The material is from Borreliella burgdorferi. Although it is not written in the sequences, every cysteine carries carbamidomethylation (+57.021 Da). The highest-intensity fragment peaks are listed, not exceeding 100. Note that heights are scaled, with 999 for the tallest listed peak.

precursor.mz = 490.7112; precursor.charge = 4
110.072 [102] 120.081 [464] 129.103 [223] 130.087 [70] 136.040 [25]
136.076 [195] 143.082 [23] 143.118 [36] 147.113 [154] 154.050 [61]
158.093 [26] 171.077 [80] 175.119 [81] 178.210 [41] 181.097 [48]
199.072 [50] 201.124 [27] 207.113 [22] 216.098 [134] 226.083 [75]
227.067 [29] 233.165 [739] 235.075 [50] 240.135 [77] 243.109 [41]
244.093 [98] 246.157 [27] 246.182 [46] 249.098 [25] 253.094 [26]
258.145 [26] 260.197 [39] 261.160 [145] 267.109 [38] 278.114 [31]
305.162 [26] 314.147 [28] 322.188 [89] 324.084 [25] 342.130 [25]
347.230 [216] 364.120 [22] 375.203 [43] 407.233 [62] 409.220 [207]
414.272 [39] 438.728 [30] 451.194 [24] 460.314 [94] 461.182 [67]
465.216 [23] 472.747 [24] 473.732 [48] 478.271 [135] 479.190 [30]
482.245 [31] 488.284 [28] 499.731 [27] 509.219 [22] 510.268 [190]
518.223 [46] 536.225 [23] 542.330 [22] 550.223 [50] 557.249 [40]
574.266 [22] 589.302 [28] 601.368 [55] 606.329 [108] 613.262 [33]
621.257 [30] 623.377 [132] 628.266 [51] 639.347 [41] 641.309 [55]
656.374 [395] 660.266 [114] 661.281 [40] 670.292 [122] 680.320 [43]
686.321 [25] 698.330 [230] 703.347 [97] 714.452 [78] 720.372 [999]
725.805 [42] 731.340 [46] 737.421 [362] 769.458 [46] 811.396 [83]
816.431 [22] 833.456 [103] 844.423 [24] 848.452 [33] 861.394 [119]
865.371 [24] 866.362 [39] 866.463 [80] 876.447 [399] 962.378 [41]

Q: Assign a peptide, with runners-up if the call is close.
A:
1) SM(ox)EKEPEDHYGMTSFR 99%

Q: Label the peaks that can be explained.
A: 120.081: F immonium, 698.330: y6, 409.220: y3, 136.076: Y immonium, 510.268: y4, 670.292: y11++, 861.394: y7, 660.266: b11++, 110.072: H immonium, 322.188: y2, 175.119: y1, 171.077: b2-CH4SO, 641.309: y5, 550.223: b9++, 235.075: b2, 680.320: y6-H2O, 962.378: b8, 557.249: y9++, 661.281: y11-H2O++, 621.257: b5, 479.190: int PEDH, 499.731: y8++, 305.162: y2-NH3, 158.093: y1-NH3, 342.130: int PED, 364.120: b3